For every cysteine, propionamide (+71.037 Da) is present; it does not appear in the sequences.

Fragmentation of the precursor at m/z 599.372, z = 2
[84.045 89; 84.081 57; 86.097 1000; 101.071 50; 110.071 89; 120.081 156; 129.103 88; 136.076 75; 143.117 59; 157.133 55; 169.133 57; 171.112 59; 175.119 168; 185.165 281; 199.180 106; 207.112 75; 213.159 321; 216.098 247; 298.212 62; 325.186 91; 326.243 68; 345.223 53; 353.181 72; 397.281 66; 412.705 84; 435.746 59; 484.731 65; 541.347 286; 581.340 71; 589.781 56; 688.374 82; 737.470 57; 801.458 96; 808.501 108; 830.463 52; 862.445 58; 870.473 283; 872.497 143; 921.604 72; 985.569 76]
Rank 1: LVIALM(ox)PVGLR
Conf.: firm
Intensity explained: 59% | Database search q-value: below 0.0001 | From protein: Sodium/mannose cotransporter SLC5A10 (SLC5A9, A0A3Q1M130) | Protein positions: 397-407 | Taxon: Bos taurus | Precursor neutral mass: 1196.729 Da
Assigned peaks:
86.097 immonium L/I
143.117 int(GL-28)
171.112 int(GL)
175.119 y1
185.165 a2
213.159 b2
298.212 int(IAL)
326.243 b3
345.223 y3
397.281 b4
541.347 y5
688.374 y6
737.470 y7-64
801.458 y7
808.501 y8-64
872.497 y8
985.569 y9

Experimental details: The sample comes from Bos taurus. Recorded for this sample: strain: German Holstein; material: kidney cortex and medulla; medium: total mixed ration, 15% crude protein. For digestion, trypsin was used. The mass spectrometer used for acquisition was Q Exactive HF.